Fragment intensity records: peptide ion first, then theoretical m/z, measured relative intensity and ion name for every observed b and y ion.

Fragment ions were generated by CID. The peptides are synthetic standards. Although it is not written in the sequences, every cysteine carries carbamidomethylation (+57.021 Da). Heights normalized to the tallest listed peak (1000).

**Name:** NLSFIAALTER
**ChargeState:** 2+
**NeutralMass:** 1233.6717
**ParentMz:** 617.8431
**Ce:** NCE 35
175.1190 | 10 y1
228.1343 | 328 b2
295.1689 | 1 y5^2
304.1616 | 148 y2
315.1663 | 110 b3
387.2294 | 28 y7^2
405.2092 | 572 y3
460.7636 | 3 y8^2
462.2347 | 70 b4
504.2797 | 45 y9^2
518.2933 | 381 y4
560.8217 | 25 y10^2
575.3188 | 392 b5
589.3304 | 627 y5
646.3559 | 191 b6
660.3675 | 750 y6
717.3930 | 167 b7
773.4516 | 544 y7
830.4771 | 340 b8
920.5200 | 491 y8
931.5247 | 119 b9
1007.5520 | 1000 y9
1060.5674 | 19 b10
1120.6361 | 2 y10

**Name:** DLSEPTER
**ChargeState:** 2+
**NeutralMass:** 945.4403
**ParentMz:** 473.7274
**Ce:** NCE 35
175.1190 | 9 y1
229.1183 | 328 b2
251.6346 | 13 y4^2
304.1616 | 5 y2
316.1503 | 124 b3
316.1559 | 124 y5^2
359.6719 | 79 y6^2
405.2092 | 6 y3
416.2140 | 43 y7^2
445.1929 | 210 b4
502.2620 | 570 y4
542.2457 | 1 b5
631.3046 | 207 y5
643.2933 | 3 b6
718.3366 | 1000 y6
772.3359 | 8 b7

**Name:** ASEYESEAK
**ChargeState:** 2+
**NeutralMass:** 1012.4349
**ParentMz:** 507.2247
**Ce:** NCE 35
147.1128 | 109 y1
159.0764 | 158 b2
218.1499 | 136 y2
282.1372 | 30 y5^2
288.1190 | 176 b3
347.1925 | 200 y3
363.6689 | 101 y6^2
428.1902 | 347 y7^2
434.2245 | 538 y4
451.1823 | 497 b4
471.7062 | 397 y8^2
563.2672 | 495 y5
580.2249 | 234 b5
667.2570 | 86 b6
726.3304 | 1000 y6
796.2996 | 196 b7
855.3730 | 620 y7
867.3367 | 283 b8
942.4051 | 49 y8

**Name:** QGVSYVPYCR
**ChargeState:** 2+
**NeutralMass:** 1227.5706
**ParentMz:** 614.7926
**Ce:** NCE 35
175.1190 | 4 y1
186.0873 | 10 b2
285.1557 | 113 b3
335.1496 | 11 y2
347.6707 | 2 y5^2
372.1878 | 17 b4
429.2024 | 9 y6^2
472.7184 | 76 y7^2
498.2129 | 19 y3
522.2526 | 18 y8^2
535.2511 | 39 b5
550.7633 | 3 y9^2
595.2657 | 1000 y4
634.3195 | 109 b6
694.3341 | 283 y5
731.3723 | 6 b7
857.3975 | 97 y6
894.4356 | 3 b8
944.4294 | 286 y7
1043.4979 | 21 y8
1054.4662 | 9 b9
1100.5193 | 16 y9

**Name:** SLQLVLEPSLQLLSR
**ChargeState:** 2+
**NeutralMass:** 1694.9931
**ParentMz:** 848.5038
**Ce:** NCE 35
262.1510 | 15 y2
329.1819 | 29 b3
375.2350 | 12 y3
442.2660 | 66 b4
457.2769 | 1 y8^2
488.3191 | 22 y4
541.3344 | 193 b5
578.3402 | 5 y10^2
616.3777 | 23 y5
627.8745 | 1 y11^2
654.4185 | 177 b6
684.4165 | 10 y12^2
729.4617 | 7 y6
748.4457 | 72 y13^2
783.4611 | 493 b7
816.4938 | 21 y7
880.5139 | 8 b8
913.5466 | 1000 y8
967.5459 | 4 b9
1042.5891 | 434 y9
1080.6299 | 17 b10
1155.6732 | 500 y10
1208.6885 | 18 b11
1254.7416 | 75 y11
1321.7726 | 18 b12
1367.8257 | 29 y12
1434.8567 | 51 b13
1521.8887 | 13 b14

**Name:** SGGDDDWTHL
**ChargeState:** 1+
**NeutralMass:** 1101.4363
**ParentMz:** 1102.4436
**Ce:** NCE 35
317.1092 | 1 b4
370.2085 | 95 y3
432.1361 | 12 b5
547.1631 | 21 b6
556.2878 | 129 y4
671.3148 | 163 y5
733.2424 | 39 b7
786.3417 | 281 y6
834.2900 | 153 b8
901.3687 | 46 y7
958.3901 | 202 y8
971.3489 | 1000 b9
1015.4116 | 24 y9

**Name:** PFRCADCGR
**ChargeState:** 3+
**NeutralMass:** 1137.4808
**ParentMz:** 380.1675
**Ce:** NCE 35
175.1190 | 50 y1
196.5892 | 17 y3^2
201.1184 | 32 b3^2
232.1404 | 21 y2
245.1284 | 139 b2
254.1026 | 14 y4^2
281.1338 | 16 b4^2
369.6365 | 366 y6^2
374.1658 | 1000 b6^2
392.1711 | 118 y3
401.2296 | 21 b3
447.6871 | 467 y7^2
454.1811 | 65 b7^2
482.6918 | 89 b8^2
507.1980 | 21 y4
521.2213 | 504 y8^2
561.2602 | 12 b4
578.2351 | 1 y5
632.2973 | 7 b5
738.2657 | 6 y6
747.3243 | 5 b6
894.3669 | 2 y7

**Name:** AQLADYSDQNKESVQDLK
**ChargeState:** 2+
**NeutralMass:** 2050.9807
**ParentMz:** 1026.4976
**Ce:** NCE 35
313.1870 | 98 b3
375.2238 | 171 y3
384.2242 | 69 b4
499.2511 | 191 b5
503.2824 | 280 y4
594.8146 | 27 y10^2
602.3508 | 139 y5
652.3281 | 48 y11^2
662.3144 | 250 b6
682.3099 | 18 b12^2
689.3828 | 713 y6
695.8441 | 80 y12^2
749.3464 | 95 b7
775.3601 | 127 b14^2
777.3757 | 969 y13^2
818.4254 | 500 y7
834.8892 | 375 y14^2
839.3893 | 28 b15^2
864.3734 | 354 b8
870.4078 | 541 y15^2
896.9028 | 437 b16^2
926.9498 | 1000 y16^2
946.5204 | 405 y8
953.4449 | 146 b17^2
990.9791 | 40 y17^2
992.4319 | 154 b9
1060.5634 | 381 y9
1106.4749 | 138 b10
1188.6219 | 714 y10
1234.5698 | 147 b11
1303.6488 | 441 y11
1363.6124 | 425 b12
1390.6809 | 836 y12
1450.6445 | 173 b13
1549.7129 | 379 b14
1553.7441 | 594 y13
1668.7711 | 260 y14
1677.7715 | 130 b15
1739.8082 | 136 y15
1792.7985 | 846 b16
1852.8923 | 60 y16
1905.8824 | 45 b17